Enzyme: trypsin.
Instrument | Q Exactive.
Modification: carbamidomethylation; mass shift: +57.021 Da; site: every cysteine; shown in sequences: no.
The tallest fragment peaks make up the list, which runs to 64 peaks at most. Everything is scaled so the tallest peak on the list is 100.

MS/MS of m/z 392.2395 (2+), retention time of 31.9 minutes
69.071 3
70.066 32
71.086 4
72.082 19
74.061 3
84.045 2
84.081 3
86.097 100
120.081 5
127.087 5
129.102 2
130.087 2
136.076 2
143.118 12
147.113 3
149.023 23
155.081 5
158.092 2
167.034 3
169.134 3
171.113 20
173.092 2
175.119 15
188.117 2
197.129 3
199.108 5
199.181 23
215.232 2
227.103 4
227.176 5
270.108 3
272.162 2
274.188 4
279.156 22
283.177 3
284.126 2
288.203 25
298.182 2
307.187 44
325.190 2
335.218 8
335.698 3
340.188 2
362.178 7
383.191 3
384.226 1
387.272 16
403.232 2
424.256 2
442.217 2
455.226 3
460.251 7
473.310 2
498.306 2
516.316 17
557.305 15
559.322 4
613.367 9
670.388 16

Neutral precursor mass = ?
From (m/z − 1.00728) × 2 we get 782.464 Da.

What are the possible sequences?
#1 IGPELVR	secure

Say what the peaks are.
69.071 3 ?
70.066 32 imm. P
71.086 4 ?
72.082 19 imm. V
74.061 3 ?
84.045 2 imm. E-H2O
84.081 3 ?
86.097 100 imm. L/I
120.081 5 ?
127.087 5 int(GP-CO)
129.102 2 ?
130.087 2 ?
136.076 2 ?
143.118 12 a2
147.113 3 ?
149.023 23 ?
155.081 5 int(GP)
158.092 2 y1-NH3
167.034 3 ?
169.134 3 ?
171.113 20 b2
173.092 2 ?
175.119 15 y1
188.117 2 ?
197.129 3 ?
199.108 5 int(PE-CO)
199.181 23 ?
215.232 2 ?
227.103 4 int(PE)
227.176 5 ?
270.108 3 ?
272.162 2 ?
274.188 4 y2
279.156 22 ?
283.177 3 ?
284.126 2 int(GPE)
288.203 25 ?
298.182 2 y5-H2O++
307.187 44 y5++
325.190 2 ?
335.218 8 ?
335.698 3 y6++
340.188 2 int(PEL)
362.178 7 ?
383.191 3 ?
384.226 1 ?
387.272 16 y3
403.232 2 ?
424.256 2 ?
442.217 2 ?
455.226 3 ?
460.251 7 ?
473.310 2 ?
498.306 2 y4-H2O
516.316 17 y4
557.305 15 ?
559.322 4 ?
613.367 9 y5
670.388 16 y6

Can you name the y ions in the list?
y1, y2, y3, y4, y5 and y6.